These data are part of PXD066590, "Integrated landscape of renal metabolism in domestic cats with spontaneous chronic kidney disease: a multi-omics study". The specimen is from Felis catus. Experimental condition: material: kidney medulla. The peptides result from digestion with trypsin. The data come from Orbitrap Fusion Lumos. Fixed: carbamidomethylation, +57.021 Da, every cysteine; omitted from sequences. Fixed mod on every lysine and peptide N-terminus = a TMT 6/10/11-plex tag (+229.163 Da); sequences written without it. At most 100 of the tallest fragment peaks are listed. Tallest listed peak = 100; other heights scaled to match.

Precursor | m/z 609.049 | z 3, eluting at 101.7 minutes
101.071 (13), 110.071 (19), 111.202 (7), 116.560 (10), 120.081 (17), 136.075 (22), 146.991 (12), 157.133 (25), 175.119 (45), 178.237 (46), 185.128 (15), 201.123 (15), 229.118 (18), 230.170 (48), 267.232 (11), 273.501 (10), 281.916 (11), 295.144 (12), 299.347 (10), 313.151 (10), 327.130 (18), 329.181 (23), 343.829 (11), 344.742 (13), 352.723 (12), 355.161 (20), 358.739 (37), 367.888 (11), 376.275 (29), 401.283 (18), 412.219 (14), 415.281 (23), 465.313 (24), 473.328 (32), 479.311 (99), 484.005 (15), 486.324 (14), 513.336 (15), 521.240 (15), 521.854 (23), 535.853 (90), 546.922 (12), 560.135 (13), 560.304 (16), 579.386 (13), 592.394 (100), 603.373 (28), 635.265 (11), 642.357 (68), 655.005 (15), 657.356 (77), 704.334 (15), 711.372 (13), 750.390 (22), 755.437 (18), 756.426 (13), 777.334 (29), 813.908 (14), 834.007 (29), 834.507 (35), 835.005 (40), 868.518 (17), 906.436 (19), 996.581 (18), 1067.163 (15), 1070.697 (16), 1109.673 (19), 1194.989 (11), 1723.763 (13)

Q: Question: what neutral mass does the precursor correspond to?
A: 1824.125 Da, which is the difference m/z − 1.00728 multiplied by 3.

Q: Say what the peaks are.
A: y1 +R at 175.12, y5 at 642.36, y6 +I at 755.44, y7 +L at 868.52, y8 +Q at 996.58, y9 +L at 1109.67, b2^2+ +KE at 358.74, b3^2+ +L at 415.28, b4^2+ +Q at 479.31, b5 +L at 1070.70, b5^2+ at 535.85, b6^2+ +I at 592.39, p-NH3^3+ at 603.37, internal PEQ at 355.16, Q immonium at 101.07, whole tag at 230.17

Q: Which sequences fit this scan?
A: KELQLIPEQLR - 0.99

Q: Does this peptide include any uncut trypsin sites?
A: missed=1; after K1.

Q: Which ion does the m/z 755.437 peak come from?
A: The annotation at m/z 755.437 is y6, which stands for the last 6 residues (IPEQLR), charge 1+.